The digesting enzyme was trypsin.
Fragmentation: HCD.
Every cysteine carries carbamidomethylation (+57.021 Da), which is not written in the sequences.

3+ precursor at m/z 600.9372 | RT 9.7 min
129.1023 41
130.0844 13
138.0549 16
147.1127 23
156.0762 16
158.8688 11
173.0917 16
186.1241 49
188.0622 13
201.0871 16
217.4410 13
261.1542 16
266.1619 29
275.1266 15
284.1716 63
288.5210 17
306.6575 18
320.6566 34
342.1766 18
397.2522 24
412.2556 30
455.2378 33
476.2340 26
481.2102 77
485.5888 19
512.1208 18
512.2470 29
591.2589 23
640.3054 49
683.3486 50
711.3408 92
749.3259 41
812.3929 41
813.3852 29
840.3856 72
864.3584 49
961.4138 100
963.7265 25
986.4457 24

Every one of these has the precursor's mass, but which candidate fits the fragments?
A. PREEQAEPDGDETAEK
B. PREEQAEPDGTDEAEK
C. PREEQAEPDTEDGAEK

Choice B (PREEQAEPDGTDEAEK). Tally of matched b and y ions: 10 for A, 12 for B and 10 for C.

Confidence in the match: near certain, 99%
Ions assigned:
129.1023 y1-H2O
130.0844 y1-NH3
147.1127 y1
173.0917 int AE-CO
201.0871 int AE
320.6566 b5++
476.2340 y4
481.2102 y9++
512.2470 b4
591.2589 y5
640.3054 b5
683.3486 a6
711.3408 b6
749.3259 y7
812.3929 a7
840.3856 b7
864.3584 y8
961.4138 y9